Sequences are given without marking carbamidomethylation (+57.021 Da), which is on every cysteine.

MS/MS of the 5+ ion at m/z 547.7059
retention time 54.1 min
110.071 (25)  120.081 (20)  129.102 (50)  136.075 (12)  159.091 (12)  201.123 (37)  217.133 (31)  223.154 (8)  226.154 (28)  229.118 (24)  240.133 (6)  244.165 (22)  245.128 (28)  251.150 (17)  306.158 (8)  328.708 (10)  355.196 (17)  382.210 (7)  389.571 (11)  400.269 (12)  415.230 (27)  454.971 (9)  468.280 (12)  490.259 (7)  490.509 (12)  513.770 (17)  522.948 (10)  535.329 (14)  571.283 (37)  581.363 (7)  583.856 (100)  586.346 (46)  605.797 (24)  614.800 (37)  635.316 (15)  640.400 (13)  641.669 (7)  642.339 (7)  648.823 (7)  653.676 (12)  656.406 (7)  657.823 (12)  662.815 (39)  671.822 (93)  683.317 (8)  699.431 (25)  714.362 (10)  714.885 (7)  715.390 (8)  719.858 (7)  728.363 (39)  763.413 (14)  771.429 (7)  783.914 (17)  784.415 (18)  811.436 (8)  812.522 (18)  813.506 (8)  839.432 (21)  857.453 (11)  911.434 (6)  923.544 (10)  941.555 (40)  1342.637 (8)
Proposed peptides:
1) HLLRETFEDSNLIPKEILWRPK - near certain
Modifications: none; Elemental formula: C126H200N34O34; Precursor error: -1.3 ppm; Intensity explained: 68%; Bonds covered: 15 of 21; Protein match: Asparagine synthetase [glutamine-hydrolyzing] (ASNS, P08243); Protein positions: 446-467; Taxon: Homo sapiens
Ion assignments:
y2	244.165
y3	400.269
y4	586.346
y5	699.431
y6	812.522
y7	941.555
y8++	535.329
y9++	583.856
y9+++	389.571
y10++	640.400
b2	251.150
b5+++	217.133
b8++	513.770
b9++	571.283
b10++	614.800
b11	1342.637
b11++	671.822
b12++	728.363
b16+++	641.669
y1-H2O	129.102
y2-H2O	226.154
y7-H2O	923.544
b10-H2O++	605.797
b11-H2O++	662.815
b12-NH3++	719.858
a2	223.154
internal PKE	355.196
internal IPKE	468.280
internal PKEIL	581.363
Imm-H	110.071
Imm-F	120.081
Imm-W	159.091

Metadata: Species: Homo sapiens. Digestion enzyme: trypsin. The fragments were produced by HCD.